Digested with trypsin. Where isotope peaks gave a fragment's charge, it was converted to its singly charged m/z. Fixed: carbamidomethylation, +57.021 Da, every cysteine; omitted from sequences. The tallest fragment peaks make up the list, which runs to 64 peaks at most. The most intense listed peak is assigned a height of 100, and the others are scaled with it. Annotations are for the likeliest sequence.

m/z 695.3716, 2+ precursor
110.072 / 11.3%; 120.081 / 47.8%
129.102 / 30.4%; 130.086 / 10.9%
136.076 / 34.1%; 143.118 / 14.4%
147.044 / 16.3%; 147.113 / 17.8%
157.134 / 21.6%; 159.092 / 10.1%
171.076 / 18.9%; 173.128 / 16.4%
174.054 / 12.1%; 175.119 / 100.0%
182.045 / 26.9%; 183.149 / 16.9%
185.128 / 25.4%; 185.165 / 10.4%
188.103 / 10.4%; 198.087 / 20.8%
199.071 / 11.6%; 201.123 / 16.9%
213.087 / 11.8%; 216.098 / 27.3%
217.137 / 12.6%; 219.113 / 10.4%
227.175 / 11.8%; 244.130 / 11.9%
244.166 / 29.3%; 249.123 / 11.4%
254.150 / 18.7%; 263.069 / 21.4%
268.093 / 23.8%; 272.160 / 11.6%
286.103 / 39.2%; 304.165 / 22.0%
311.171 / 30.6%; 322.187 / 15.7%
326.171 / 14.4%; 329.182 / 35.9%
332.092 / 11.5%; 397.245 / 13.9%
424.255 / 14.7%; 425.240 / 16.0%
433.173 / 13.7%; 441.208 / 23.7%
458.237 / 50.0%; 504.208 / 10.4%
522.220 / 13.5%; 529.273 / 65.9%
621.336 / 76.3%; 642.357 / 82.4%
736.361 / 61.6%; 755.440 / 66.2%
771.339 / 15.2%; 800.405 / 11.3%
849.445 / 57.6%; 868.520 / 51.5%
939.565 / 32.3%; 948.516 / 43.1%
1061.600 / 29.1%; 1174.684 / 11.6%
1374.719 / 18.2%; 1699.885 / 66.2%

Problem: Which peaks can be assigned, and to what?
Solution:
175.119  y1 +R
458.237  y4 +PAD
529.273  y5 +A
642.357  y6 +L
755.440  y7 +I
868.520  y8 +L
939.565  y9 +A
522.220  b5
441.208  y4-NH3
286.103  b3-H2O
433.173  b4-H2O
504.208  b5-H2O
120.081  immonium F

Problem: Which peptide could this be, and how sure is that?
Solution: DSTFALILAPADR - 99%

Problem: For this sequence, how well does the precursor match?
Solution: With a calculated m/z of 695.3723, the error comes to -1.0 ppm.

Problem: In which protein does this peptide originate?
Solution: glucuronosyl-galactosyl-proteoglycan 4-alpha-N-acetylglucosaminyltransferase (SFRICE_000769, A0A2H1V242, Spodoptera frugiperda), residues 426 to 438; the same sequence is also encoded elsewhere (other genes: 2).

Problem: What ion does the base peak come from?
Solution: m/z 175.119 = y1; the last residue (R), charge 1+.